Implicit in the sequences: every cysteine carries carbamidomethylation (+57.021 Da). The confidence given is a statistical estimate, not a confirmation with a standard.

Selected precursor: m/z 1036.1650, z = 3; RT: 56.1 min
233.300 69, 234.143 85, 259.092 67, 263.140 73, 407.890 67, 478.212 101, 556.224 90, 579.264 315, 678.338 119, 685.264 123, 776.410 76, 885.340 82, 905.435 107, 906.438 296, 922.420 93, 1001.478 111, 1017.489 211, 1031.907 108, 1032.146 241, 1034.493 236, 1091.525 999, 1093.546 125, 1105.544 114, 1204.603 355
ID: GITEYLVEEAPAEEEELLGQDIVTDESK, 0.90
Mass error: -1.1 ppm | Explained intensity: 77% | Neutral mass: 3105.473 Da
Annotated peaks: 234.14 [y2+ +SK] | 478.21 [y4+ +DE] | 579.26 [y5+ +T] | 678.34 [y6+ +V] | 906.44 [y8+ +DI] | 1091.53 [y10+ +GQ] | 1204.60 [y11+ +L] | 1001.48 [y18++] | 776.41 [b7+] | 1034.49 [b9+ +EE] | 1105.54 [b10+ +A] | 1017.49 [y9-NH3+] | 259.09 [int. EE] | 556.22 [int. PAEEE] | 685.26 [int. PAEEEE]

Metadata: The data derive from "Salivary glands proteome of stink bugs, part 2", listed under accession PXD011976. Species of origin: Nezara viridula. Sample conditions: material: salivary glands; sex and stage: mature female; extract: soluble protein extract, trypsin digest. Digestion protease: trypsin. Spectra from Q Exactive Plus.